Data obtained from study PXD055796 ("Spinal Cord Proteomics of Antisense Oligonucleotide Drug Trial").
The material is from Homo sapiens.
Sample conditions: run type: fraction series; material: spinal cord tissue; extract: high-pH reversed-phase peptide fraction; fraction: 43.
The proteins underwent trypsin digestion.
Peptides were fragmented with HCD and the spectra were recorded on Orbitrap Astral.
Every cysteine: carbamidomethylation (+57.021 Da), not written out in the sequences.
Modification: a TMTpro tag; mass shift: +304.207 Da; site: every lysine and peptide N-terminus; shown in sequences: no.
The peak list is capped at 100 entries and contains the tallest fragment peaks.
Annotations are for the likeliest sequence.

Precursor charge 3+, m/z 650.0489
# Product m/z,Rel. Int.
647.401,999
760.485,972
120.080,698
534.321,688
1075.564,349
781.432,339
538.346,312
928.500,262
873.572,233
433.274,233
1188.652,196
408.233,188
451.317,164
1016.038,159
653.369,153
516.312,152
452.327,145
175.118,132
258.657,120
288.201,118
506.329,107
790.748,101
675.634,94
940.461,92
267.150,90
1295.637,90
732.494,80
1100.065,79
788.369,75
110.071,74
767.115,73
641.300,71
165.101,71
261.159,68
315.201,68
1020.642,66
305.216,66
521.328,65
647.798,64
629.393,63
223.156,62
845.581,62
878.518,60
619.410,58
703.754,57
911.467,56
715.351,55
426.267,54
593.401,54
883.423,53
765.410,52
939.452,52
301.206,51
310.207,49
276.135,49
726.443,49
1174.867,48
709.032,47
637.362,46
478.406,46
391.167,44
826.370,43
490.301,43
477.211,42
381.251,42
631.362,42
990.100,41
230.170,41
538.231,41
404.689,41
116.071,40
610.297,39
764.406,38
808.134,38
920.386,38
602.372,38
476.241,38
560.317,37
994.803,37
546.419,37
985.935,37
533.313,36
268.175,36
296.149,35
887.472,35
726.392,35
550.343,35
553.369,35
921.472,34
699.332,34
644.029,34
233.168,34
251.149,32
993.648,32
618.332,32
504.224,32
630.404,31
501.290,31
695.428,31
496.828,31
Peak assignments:
175.118: y1 +R
288.201: y2 +I
538.346: y4 +LH
653.369: y5 +D
781.432: y6 +Q
928.500: y7 +F
1075.564: y8 +F
1188.652: y9 +I
433.274: b1 +Q
534.321: b2 +T
647.401: b3 +L
760.485: b4 +L
873.572: b5 +I
1020.642: b6 +F
408.233: y3-17
261.159: y4-17(2+)
764.406: y6-17
911.467: y7-17
516.312: b2-18
629.393: b3-18
878.518: b12-18(2+)
506.329: a2
619.410: a3
732.494: a4
845.581: a5
223.156: int LH-28
251.149: int LH
276.135: int FQ
538.231: int FFQD
110.071: imm. H
120.080: imm. F
305.216: cleaved tag
Sequences that fit: {"QTLLIFFQDLHIR": "99%"}
Modifications: only the fixed ones | Precursor mass error: -0.9 ppm | Intensity explained: 65% | Bond coverage: 11 of 12 | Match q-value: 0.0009 | Protein: Protein OSCP1 (OSCP1, Q8WVF1) | Position in protein: 170-182 | Observed mass: 1947.125 Da | Residues whose order the peaks leave open: L10-H11